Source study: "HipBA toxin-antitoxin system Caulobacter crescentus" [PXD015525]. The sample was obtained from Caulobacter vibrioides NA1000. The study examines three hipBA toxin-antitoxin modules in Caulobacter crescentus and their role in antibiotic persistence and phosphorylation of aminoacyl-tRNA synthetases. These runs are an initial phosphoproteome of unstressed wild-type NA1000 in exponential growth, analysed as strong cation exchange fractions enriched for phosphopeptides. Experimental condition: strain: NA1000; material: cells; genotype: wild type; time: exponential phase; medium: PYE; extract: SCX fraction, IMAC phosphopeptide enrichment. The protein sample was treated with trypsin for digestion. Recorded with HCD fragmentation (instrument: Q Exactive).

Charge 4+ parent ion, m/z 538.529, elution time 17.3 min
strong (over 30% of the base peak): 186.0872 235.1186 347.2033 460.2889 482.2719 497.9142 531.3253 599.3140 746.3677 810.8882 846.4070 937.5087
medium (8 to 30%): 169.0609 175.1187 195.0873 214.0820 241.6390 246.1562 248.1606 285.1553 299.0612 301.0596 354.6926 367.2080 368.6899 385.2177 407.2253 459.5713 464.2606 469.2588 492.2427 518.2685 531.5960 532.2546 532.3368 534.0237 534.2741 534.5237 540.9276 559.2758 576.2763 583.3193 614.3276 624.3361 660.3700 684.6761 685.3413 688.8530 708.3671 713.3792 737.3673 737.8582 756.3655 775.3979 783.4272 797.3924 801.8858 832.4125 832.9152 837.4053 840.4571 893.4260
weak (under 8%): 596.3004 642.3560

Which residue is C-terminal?
R, arginine.

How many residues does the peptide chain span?
A total of 19 residues.

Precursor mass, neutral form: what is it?
Applying (m/z − 1.00728) × 4 yields 2150.087 Da.

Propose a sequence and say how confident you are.
VDRIDHGNRALEDEALTAR [very high]

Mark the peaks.
175.1187  y1
246.1562  y2
347.2033  y3
460.2889  y4
531.3253  y5
660.3700  y6
775.3979  y7
708.3671  y13^2+
518.2685  y14^3+
684.6761  y18^3+
599.3140  b5
368.6899  b6^2+
624.3361  b11^2+
688.8530  b12^2+
459.5713  b12^3+
746.3677  b13^2+
497.9142  b13^3+
810.8882  b14^2+
540.9276  b14^3+
846.4070  b15^2+
642.3560  y6-H2O
559.2758  b10-NH3^2+
737.3673  b13-H2O^2+
737.8582  b13-NH3^2+
801.8858  b14-H2O^2+
837.4053  b15-H2O^2+
534.0237  p-H2O^4+
534.2741  p-NH3^4+
195.0873  int(HG)
385.2177  int(DRI)
534.5237  p-NH3^4+ isotope

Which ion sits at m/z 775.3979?
At m/z 775.3979 the ion is y7, which denotes the last 7 residues (DEALTAR), charge 1+.